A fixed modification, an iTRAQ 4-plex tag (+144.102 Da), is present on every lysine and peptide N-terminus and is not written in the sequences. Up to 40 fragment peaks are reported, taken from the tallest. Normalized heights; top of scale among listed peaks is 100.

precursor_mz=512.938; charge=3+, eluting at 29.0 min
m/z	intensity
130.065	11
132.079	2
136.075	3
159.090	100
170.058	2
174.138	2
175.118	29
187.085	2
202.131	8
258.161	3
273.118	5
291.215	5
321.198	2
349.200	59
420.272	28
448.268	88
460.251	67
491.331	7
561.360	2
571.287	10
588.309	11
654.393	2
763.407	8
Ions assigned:
W immonium	159.090
b3	448.268
y4	460.251
b2	349.200
y1	175.118
a3	420.272
y5	588.309
y5-NH3	571.287
b6	763.407
b1	202.131
y2-NH3	273.118
a2	321.198
b4	561.360
a1	174.138
First choice: GFVISDWQGIDR (high, 99%)
Elemental formula: C67[13C]3H105N18[15N]O20 | Intensity explained: 92% | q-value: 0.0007

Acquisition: The sample was taken from Corchorus olitorius. The study asks how the extracellular matrix (cell wall) proteome of jute seedlings changes over time after infection with the stem rot fungus Macrophomina phaseolina. An uninfected control and samples taken at 24, 48 and 96 hours post infection were labelled with iTRAQ 4-plex, pooled, split by SCX into eight fractions and analysed by LC-MS/MS, with four biological replicates described. Recorded for this sample: run type: fraction series; material: seedling extracellular matrix; extract: CaCl2-extracted cell wall proteins; itraq mix: uninfected control (114), Macrophomina phaseolina infected 24 h (115), 48 h (116), 96 h (117); fraction: SCX fraction 6. Protein digestion was performed with trypsin. The measurements were made on TripleTOF 6600.